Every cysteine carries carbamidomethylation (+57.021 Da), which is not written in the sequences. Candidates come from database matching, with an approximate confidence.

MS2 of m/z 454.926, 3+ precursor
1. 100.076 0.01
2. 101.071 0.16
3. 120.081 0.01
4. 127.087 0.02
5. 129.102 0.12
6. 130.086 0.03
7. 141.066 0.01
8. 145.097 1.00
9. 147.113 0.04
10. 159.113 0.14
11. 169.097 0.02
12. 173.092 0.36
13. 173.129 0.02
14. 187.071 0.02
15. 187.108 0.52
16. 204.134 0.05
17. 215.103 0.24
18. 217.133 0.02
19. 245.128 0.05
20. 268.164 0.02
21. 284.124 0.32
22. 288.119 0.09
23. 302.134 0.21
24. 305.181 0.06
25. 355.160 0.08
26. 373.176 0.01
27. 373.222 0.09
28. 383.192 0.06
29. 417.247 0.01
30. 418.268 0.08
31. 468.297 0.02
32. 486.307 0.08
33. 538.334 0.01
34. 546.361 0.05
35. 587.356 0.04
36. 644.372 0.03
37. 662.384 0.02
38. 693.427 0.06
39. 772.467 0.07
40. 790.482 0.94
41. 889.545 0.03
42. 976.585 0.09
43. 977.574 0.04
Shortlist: {"TADVSVPFKLTGK": "99%"}
PTMs: none | Elemental formula: C62H103N15O19 | Bonds covered: 11 of 12 | Source protein: CARDB domain-containing protein (NVIE_028570, A0A060HUM0) | Location: 161-173 | Protein's organism: Nitrososphaera viennensis | Stretches of unproven order: T1-A2
Identified fragments: 145.10: a2, 790.48: y7, 187.11: y2-NH3, 173.09: b2, 284.12: int(DVS-H2O), 215.10: int(DV), 302.13: int(DVS), 129.10: y1-H2O, 373.22: int(PFK), 288.12: b3, 976.59: y9, 418.27: y4, 486.31: int(PFKL), 772.47: y7-H2O, 693.43: y6, 305.18: y3, 204.13: y2, 546.36: y5, 245.13: int(PF), 147.11: y1, 587.36: int(PFKLT), 130.09: y1-NH3, 889.55: y8, 644.37: int(PFKLTG), 217.13: int(PF-CO), 187.07: int(AD), 120.08: immonium F, 538.33: y10 2+

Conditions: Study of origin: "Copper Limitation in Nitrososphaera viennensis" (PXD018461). This sample is of Nitrososphaera viennensis EN76 origin. Recorded for this sample: strain: EN76; material: cells; treatment: copper limitation (TETA chelator); time: 13 days; extract: TRIzol protein extract. The proteins underwent trypsin digestion. The instrument used was Q Exactive Plus. The software merged each recognised isotope cluster into one peak at charge 1.